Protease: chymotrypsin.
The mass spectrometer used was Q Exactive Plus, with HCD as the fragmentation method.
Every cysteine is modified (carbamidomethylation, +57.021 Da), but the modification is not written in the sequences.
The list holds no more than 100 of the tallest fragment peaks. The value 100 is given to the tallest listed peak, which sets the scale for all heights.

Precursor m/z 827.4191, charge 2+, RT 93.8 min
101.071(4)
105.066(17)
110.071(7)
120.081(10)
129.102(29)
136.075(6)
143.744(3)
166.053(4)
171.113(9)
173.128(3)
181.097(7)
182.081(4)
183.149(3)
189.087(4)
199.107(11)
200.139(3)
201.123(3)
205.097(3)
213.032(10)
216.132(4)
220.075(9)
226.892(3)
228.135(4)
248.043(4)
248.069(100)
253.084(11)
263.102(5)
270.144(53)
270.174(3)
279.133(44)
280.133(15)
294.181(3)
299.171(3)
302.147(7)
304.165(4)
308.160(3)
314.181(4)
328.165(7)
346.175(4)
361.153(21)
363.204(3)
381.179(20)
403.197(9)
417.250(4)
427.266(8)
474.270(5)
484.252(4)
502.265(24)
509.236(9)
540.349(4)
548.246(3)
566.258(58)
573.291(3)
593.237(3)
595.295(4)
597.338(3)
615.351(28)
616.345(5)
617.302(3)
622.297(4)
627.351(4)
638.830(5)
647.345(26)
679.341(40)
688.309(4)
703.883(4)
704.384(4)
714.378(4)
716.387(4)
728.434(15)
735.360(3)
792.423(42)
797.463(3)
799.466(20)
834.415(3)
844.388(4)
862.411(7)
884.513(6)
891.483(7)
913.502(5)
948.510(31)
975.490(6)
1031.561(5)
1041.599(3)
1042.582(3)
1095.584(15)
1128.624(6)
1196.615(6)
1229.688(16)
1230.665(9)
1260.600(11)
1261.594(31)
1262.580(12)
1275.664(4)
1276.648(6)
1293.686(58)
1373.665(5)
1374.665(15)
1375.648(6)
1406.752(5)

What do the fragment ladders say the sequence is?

Precursor at m/z 827.4191 and 2+, hence neutral mass 1652.824 Da.

y series from the C-terminal end, starting value H2O + H+ (19.018):
y1 166.053: +147.035 = M(+15.99)
y2 253.084: +87.031 = S
y3 381.179: +128.095 = K
y4 509.236: +128.057 = Q
y5 566.258: +57.022 = G
y6 679.341: +113.083 = L/I
y7 792.423: +113.082 = L/I
y8 891.483: +99.060 = V
y9 948.510: +57.027 = G
y10 1095.584: +147.074 = F
y11 1196.615: +101.031 = T
y12 1293.686: +97.071 = P
y13 1406.752: +113.066 = L/I
Final y -> MH+: 247.08 = maybe C(+57.02) + S; order not shown

b series, N-terminal end first, starting from the mass of a proton (1.007):
b2 248.069: +247.062 = maybe C(+57.02) + S; order not shown
b3 361.153: +113.084 = L/I
b? 862.411: +501.258 = an unassigned stretch
b? 975.490: +113.079 = L/I

These steps get as far as <gap 247.062>LPTFGVLLGQKSM[+15.9949], leaving the gaps open. I and L are not distinguished.

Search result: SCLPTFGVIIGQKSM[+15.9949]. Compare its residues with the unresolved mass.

247.062: SC[+57.0215], 247.063 by calculation
Peptide mass: 1652.827 Da (calculated).

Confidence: 99%
Assignments: immonium Q (101.071), immonium F (120.081), y1 (166.053), internal IG (171.113), internal PT-H2O (181.097), y2-CH4SO (189.087), internal PT (199.107), internal FG (205.097), internal KS (216.132), a2 (220.075), b2 (248.069), y2 (253.084), internal IGQ (299.171), internal FGV (304.165), internal GQK (314.181), internal PTF-H2O (328.165), internal PTF (346.175), b3 (361.153), y3 (381.179), internal PTFG (403.197), internal FGVI (417.250), internal IGQK (427.266), internal PTFGV (502.265), y4 (509.236), y5-H2O (548.246), y5 (566.258), internal PTFGVI (615.351), y12-NH3++ (638.830), y12++ (647.345), y6 (679.341), b6-H2O (688.309), y13++ (703.883), y13++ isotope (704.384), y7 (792.423), a8 (834.415), b8-H2O (844.388), b8 (862.411), y9-CH4SO (884.513), y8 (891.483), y9 (948.510), b9 (975.490), y10 (1095.584), y11 (1196.615), y12-CH4SO (1229.688), y12-H2O (1275.664), y12-NH3 (1276.648), y12 (1293.686), y13 (1406.752)